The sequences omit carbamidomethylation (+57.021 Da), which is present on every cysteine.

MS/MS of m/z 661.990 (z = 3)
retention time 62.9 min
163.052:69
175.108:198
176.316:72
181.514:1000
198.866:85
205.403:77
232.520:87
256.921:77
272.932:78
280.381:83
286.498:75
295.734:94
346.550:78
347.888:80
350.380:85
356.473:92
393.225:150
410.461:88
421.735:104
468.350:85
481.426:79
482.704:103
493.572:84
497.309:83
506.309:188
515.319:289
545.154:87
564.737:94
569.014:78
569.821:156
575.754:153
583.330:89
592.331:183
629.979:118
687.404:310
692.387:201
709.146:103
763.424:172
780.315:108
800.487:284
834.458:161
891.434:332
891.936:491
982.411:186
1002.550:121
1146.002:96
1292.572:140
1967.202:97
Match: TTYEDRTDPAAAWLAFR
Chance of being right: 0.90
Modified residues: none
Formula: C89H130N24O28
Theoretical neutral mass: 1982.9486 Da
Share of listed intensity explained: 35%
Bond coverage: 7 of 16
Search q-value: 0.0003
Observed mass: 1982.948 Da
Labelled peaks:
163.052:69 "?"
175.108:198 "a2"
176.316:72 "?"
181.514:1000 "?"
198.866:85 "?"
205.403:77 "?"
232.520:87 "?"
256.921:77 "?"
272.932:78 "?"
280.381:83 "?"
286.498:75 "?"
295.734:94 "?"
346.550:78 "?"
347.888:80 "?"
350.380:85 "?"
356.473:92 "?"
393.225:150 "y3"
410.461:88 "?"
421.735:104 "?"
468.350:85 "?"
481.426:79 "?"
482.704:103 "b8-H2O 2+"
493.572:84 "?"
497.309:83 "?"
506.309:188 "y4"
515.319:289 "?"
545.154:87 "?"
564.737:94 "?"
569.014:78 "?"
569.821:156 "?"
575.754:153 "b10 2+"
583.330:89 "?"
592.331:183 "?"
629.979:118 "?"
687.404:310 "?"
692.387:201 "y5"
709.146:103 "?"
763.424:172 "y6"
780.315:108 "?"
800.487:284 "?"
834.458:161 "y7"
891.434:332 "y15 2+"
891.936:491 "y15 2+ isotope"
982.411:186 "b8"
1002.550:121 "y9"
1146.002:96 "?"
1292.572:140 "b12"
1967.202:97 "?"

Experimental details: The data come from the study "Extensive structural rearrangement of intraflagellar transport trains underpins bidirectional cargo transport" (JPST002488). Organism(s): Chlamydomonas reinhardtii. Sample details: strain: CC-4422 (dhc1b-3, mt+); genotype: dhc1b-3 temperature-sensitive dynein-2 heavy chain mutant; material: cilia; treatment: 34 °C for 10 hours, in situ DSSO cross-linking; medium: Tris-acetate-phosphate (TAP); extract: DSSO cross-linked peptides, size exclusion chromatography fraction; fraction: SEC B12. Protease used: trypsin. Measured on Orbitrap Eclipse.